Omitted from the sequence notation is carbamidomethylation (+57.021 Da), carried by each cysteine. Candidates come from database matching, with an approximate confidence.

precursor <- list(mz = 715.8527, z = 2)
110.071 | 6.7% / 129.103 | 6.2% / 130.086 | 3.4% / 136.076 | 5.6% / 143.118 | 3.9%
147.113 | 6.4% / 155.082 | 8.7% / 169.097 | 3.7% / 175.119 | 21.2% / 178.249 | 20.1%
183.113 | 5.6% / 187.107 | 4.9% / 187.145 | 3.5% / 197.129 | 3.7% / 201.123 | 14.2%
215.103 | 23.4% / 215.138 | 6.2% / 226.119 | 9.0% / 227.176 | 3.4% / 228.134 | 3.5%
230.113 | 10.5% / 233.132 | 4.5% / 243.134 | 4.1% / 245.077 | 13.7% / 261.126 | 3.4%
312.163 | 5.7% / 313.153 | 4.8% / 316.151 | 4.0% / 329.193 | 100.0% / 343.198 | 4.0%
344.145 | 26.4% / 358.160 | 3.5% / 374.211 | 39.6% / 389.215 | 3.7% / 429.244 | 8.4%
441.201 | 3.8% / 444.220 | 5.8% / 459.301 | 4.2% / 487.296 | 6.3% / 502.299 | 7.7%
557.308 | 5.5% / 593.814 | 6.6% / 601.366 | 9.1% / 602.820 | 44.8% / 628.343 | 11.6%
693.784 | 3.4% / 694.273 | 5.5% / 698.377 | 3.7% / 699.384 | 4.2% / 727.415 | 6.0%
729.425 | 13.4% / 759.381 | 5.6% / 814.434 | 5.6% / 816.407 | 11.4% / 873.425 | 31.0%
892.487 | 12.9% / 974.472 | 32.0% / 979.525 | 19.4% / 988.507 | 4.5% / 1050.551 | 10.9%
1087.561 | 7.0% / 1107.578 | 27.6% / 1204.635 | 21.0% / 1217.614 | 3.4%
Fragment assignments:
int PG: 155.082
y1: 175.119
a2: 187.107
int LT-CO: 187.145
int LT-H2O: 197.129
b2: 215.103
int LT: 215.138
int EL: 243.134
int DE: 245.077
y3-NH3: 312.163
a3: 316.151
y3: 329.193
b3: 344.145
int DEL: 358.160
y4: 444.220
y5: 557.308
y6: 628.343
y7: 759.381
y8: 816.407
y9: 873.425
y10: 974.472
y11: 1087.561
Peptide call: VDELTGGMALDPGR (0.99)
Calculated mass: 1429.6871 Da
Error: +2.6 ppm
Bonds covered: 11 of 13
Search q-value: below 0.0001
Protein match: YicC family protein (Moth_0890, Q2RK32)
Position in protein: 192-205
Protein's organism: Moorella thermoacetica
Stretches of unproven order: V1-D2, P12-G13

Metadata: Source organism: Moorella thermoacetica ATCC 39073. Conditions of this sample: strain: ATCC 39073. Enzyme used for proteolysis: trypsin. Acquisition: HCD on Orbitrap Fusion Lumos.